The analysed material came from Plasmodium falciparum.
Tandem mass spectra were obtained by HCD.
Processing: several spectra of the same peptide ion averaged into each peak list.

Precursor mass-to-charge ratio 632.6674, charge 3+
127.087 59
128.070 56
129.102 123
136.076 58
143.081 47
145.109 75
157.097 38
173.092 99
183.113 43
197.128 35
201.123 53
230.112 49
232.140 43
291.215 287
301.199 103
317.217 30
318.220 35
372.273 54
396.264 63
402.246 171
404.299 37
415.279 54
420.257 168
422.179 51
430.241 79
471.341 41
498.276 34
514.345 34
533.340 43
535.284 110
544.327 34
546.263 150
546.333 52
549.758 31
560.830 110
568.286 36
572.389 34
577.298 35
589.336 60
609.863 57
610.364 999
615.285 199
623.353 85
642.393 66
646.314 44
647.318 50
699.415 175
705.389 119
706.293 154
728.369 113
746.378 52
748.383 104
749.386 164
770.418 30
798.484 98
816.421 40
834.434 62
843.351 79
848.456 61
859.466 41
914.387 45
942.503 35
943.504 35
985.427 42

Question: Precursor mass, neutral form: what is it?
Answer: The calculation (m/z − 1.00728) × 3 returns 1894.980 Da.

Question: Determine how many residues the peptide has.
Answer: The peptide has 17 residues.

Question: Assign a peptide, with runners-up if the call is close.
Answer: [iTRAQ4plex]-VGELVGVLAAHC[Carbamidomethyl]QGEGR, 0.99

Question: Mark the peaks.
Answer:
- b6, 699.415
- a3, 402.246
- y6, 706.293
- y5, 546.263
- b2, 301.199
- b7, 798.484
- b3, 430.241
- y7, 843.351
- intact tag, 145.109
- b5, 642.393
- y7++, 422.179
- y8, 914.387
- y2, 232.140
- y9, 985.427
- y10++, 549.758

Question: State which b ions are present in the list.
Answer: b2, b3, b5, b6 and b7.